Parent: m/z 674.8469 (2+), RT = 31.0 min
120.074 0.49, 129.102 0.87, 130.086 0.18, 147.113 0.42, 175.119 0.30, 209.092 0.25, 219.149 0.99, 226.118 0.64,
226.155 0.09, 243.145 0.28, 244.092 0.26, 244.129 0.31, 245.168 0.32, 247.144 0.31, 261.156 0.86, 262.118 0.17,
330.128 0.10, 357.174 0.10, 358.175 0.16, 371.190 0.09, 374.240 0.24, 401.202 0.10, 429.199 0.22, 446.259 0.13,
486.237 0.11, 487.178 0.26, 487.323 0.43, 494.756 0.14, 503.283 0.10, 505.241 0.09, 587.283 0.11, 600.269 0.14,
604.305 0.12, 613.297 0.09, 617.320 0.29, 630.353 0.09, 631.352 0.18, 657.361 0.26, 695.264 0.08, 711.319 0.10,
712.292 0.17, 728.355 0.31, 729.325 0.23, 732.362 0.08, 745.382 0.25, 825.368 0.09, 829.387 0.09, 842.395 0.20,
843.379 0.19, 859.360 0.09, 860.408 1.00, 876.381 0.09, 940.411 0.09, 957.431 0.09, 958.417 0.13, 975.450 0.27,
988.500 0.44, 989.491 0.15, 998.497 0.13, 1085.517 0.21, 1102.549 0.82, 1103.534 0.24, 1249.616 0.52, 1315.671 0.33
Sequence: VFNKDQNEINK
Certainty: near certain
Elemental formula: C58H93N17O20
Monoisotopic mass: 1347.6783 Da
Precursor mass error: +0.7 ppm
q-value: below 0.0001
Fragment annotation:
129.10 y1-H2O+
130.09 y1-NH3+
147.11 y1+
219.15 a2+
243.15 y2-H2O+
244.09 DQ internal
244.13 y2-NH3+
247.14 b2+
261.16 y2+
262.12 FN internal
357.17 NEI internal
358.18 b6-NH3++
374.24 y3+
486.24 y8-NH3++
487.18 DQNE internal
494.76 y8++
503.28 y4+
505.24 FNKD internal
587.28 b5-NH3+
604.31 b5+
617.32 y5+
728.36 y6-NH3+
732.36 b6+
745.38 y6+
829.39 b7-NH3+
842.40 y7-H2O+
843.38 y7-NH3+
860.41 y7+
958.42 b8-NH3+
975.45 b8+
988.50 y8+
1085.52 y9-NH3+
1102.55 y9+
1249.62 y10+

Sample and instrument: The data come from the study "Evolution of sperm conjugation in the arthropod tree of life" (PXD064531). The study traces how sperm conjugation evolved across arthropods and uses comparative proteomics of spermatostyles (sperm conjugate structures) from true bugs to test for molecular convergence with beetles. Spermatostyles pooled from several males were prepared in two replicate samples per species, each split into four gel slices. Sample details: organism: Cuerna striata; material: spermatostyles (pooled from several males); extract: SDS-PAGE gel slice, in-gel tryptic digest; fraction: gel slice 2. Digestion: trypsin. For these measurements the instrument was Orbitrap Fusion Lumos.